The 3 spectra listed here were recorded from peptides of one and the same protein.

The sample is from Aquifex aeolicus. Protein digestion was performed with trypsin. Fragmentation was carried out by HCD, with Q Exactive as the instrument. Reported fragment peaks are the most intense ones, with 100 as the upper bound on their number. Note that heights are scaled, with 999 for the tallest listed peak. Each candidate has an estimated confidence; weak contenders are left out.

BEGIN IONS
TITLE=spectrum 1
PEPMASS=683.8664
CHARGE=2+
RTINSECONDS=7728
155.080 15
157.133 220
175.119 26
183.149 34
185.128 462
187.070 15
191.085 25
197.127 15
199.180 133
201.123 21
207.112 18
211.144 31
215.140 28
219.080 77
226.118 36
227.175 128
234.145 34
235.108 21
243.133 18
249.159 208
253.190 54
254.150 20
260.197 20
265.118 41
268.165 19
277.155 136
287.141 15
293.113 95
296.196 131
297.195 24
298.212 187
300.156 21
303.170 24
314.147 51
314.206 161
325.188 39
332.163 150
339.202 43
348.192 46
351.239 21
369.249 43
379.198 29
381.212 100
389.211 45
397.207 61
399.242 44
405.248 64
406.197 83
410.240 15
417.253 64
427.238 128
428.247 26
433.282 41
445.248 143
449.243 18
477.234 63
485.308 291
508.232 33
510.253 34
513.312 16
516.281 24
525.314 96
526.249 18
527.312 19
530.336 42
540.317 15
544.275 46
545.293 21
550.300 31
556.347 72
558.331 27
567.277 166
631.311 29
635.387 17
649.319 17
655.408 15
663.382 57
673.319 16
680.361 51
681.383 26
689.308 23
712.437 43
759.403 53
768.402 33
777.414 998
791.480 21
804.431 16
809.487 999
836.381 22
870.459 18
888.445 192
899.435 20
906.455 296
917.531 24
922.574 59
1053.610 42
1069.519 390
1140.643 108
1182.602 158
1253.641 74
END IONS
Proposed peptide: LALYEPLGEFSK (prob. 0.99)
Interpreted peaks: 777.414 y7; 185.128 b2; 1069.519 y9; 906.455 y8; 157.133 a2; 249.159 internal-LY-CO; 888.445 y8-H2O; 298.212 b3; 567.277 y5; 1182.602 y10; 277.155 internal-LY; 381.212 y3; 293.113 internal-YE; 406.197 internal-LYE; 1253.641 y11; 477.234 internal-ALYE; 397.207 internal-EPLG; 759.403 y7-H2O; 680.361 y6; 348.192 internal-ALY; 544.275 internal-PLGEF; 389.211 y7²⁺; 265.118 internal-YE-CO; 183.149 internal-PL-CO; 510.253 y4; 234.145 y2; 211.144 internal-PL; 631.311 internal-PLGEFS; 235.108 internal-FS; 300.156 internal-LGE; 268.165 internal-PLG; 207.112 internal-FS-CO; 187.070 internal-GE
Likely interfering peptide: LLSMIPGVAPQLK (2+, m/z 683.91): 227.175 b2; 260.197 y2; 314.206 b3; 445.248 b4; 485.308 y4; 556.347 y5; 558.331 b5; 655.408 y6; 712.437 y7; 809.487 y8; 922.574 y9; 1053.610 y10; 1140.643 y11

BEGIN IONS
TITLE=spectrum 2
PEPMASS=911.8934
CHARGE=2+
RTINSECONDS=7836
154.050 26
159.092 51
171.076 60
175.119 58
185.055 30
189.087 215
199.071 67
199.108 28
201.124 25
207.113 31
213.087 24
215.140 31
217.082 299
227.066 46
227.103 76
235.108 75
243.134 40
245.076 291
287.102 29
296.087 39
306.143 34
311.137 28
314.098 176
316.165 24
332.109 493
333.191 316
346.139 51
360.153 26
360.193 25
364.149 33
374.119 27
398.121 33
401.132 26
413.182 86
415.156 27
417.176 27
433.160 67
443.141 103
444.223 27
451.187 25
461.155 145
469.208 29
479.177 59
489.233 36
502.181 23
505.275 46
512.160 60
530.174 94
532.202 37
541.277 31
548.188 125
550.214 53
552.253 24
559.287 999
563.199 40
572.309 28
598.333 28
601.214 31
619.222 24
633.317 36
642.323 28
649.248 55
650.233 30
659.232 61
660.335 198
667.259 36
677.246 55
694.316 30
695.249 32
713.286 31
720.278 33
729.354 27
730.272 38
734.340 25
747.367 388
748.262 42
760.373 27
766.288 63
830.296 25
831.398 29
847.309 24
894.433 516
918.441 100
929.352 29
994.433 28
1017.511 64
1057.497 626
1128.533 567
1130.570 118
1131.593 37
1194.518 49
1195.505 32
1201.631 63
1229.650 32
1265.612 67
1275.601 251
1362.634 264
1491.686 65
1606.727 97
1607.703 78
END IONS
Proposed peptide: SEDESFAYFSTPEWK (prob. 0.99)
Interpreted peaks: 559.287 y4; 1057.497 y8; 1128.533 y9; 894.433 y7; 332.109 b3; 747.367 y6; 333.191 y2; 217.082 b2; 245.076 internal-ED; 1362.634 y11; 1275.601 y10; 189.087 a2; 660.335 y5; 314.098 b3-H2O; 461.155 b4; 548.188 b5; 443.141 b4-H2O; 530.174 b5-H2O; 413.182 internal-PEW; 227.103 internal-PE; 235.108 internal-SF; 433.160 a4; 199.071 b2-H2O; 1491.686 y12; 766.288 b7; 479.177 internal-DESF; 677.246 b6-H2O; 159.092 imm(W); 346.139 internal-ESF-H2O; 227.066 internal-ED-H2O; 667.259 a6; 306.143 internal-SFA; 364.149 internal-ESF; 695.249 b6; 207.113 internal-SF-CO; 541.277 y4-H2O; 929.352 b8; 469.208 internal-SFAY; 199.108 internal-TP; 311.137 internal-YF; 642.323 y5-H2O; 374.119 internal-EDE; 729.354 y6-H2O; 444.223 y3-H2O; 316.165 y2-NH3

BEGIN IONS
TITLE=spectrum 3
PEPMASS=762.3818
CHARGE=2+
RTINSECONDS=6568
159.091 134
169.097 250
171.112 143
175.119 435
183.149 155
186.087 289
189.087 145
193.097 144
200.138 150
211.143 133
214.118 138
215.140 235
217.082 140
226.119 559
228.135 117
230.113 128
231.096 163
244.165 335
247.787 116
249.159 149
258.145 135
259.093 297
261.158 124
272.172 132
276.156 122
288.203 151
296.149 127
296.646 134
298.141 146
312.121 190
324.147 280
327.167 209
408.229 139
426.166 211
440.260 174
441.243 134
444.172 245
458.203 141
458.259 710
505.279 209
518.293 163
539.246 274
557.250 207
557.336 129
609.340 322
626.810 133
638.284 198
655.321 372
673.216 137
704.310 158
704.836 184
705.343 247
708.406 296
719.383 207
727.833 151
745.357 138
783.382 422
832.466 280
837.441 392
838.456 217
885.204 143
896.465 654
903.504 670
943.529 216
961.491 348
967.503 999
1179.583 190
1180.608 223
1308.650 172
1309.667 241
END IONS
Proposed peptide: EEANIALQGM(+15.99)YLR (prob. 0.99)
Interpreted peaks: 967.503 y8; 903.504 y8-CH4SO; 896.465 y7; 175.119 y1; 783.382 y6; 655.321 y5; 259.093 b2; 832.466 y7-CH4SO; 539.246 b5-H2O; 444.172 b4; 426.166 b4-H2O; 719.383 y6-CH4SO; 557.250 b5; 312.121 b3-H2O; 231.096 a2; 288.203 y2
Likely interfering peptide: VNEDNLEVFSTVR (2+, m/z 761.38): 214.118 b2; 609.340 y5; 708.406 y6; 837.441 y7; 1308.650 y11

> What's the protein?
Beta sliding clamp (dnaN, O67725).

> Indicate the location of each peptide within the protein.
EEANIALQGMYLR (146-158), LALYEPLGEFSK (174-185), SEDESFAYFSTPEWK (212-226).

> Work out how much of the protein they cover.
Coverage by residue: 40 of 363 (11%).